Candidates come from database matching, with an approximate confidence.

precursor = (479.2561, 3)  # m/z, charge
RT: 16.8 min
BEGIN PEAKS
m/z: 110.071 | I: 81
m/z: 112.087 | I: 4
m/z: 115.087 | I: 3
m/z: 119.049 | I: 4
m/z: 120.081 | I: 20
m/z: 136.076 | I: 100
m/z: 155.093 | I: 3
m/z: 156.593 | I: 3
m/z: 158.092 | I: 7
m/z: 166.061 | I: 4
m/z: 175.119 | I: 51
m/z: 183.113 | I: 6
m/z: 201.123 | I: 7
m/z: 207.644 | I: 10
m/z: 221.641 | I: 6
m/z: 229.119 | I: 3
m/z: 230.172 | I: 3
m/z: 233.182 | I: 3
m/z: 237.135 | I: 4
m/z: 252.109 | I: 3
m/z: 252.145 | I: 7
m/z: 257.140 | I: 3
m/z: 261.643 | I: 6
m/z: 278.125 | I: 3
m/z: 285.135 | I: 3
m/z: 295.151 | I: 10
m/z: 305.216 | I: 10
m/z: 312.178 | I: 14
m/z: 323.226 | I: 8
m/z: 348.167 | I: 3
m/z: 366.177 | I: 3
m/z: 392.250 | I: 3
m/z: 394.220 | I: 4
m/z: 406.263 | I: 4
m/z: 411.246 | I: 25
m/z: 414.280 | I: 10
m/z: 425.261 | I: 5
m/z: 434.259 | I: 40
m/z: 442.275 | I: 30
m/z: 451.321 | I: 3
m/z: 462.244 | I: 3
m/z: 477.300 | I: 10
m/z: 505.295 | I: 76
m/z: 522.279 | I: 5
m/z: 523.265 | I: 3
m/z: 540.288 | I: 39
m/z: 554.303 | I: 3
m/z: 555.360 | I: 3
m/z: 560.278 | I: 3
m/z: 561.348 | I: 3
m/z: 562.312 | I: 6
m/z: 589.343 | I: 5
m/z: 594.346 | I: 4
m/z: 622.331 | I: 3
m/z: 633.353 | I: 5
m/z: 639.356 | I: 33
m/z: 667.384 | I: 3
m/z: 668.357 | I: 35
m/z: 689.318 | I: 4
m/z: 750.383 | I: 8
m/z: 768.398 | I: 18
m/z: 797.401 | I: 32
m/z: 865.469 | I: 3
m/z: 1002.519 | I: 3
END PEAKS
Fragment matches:
imm H	110.071
imm R-NH3	112.087
imm Y	136.076
y2++	156.593
y1-NH3+	158.092
y1+	175.119
EV-CO internal	201.123
EV internal	229.119
VH internal	237.135
y4-H2O++	261.643
y2-NH3+	295.151
tag ion	305.216
y2+	312.178
EVH-H2O internal	348.167
EVH internal	366.177
y3-NH3+	394.220
a1+	406.263
y3+	411.246
b1+	434.259
a2+	477.300
b2+	505.295
y4-H2O+	522.279
y4-NH3+	523.265
y4+	540.288
y5-NH3+	622.331
y5+	639.356
b3+	668.357
y6-H2O+	750.383
y6+	768.398
b4+	797.401
Assignment: [+304.2071]-EAYEVEVHR, 99%
Chemical formula: C57[13C]7H99N15[15N]2O20
Calculated monoisotopic mass: 1434.7428 Da
Backbone bonds with an ion: 8 of 8
Protein's organism: Homo sapiens

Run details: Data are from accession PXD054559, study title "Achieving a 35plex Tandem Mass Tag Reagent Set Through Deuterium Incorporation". The sample derives from Homo sapiens. The sample: material: cells. Digestion enzyme: trypsin. The peptide ions were fragmented by HCD.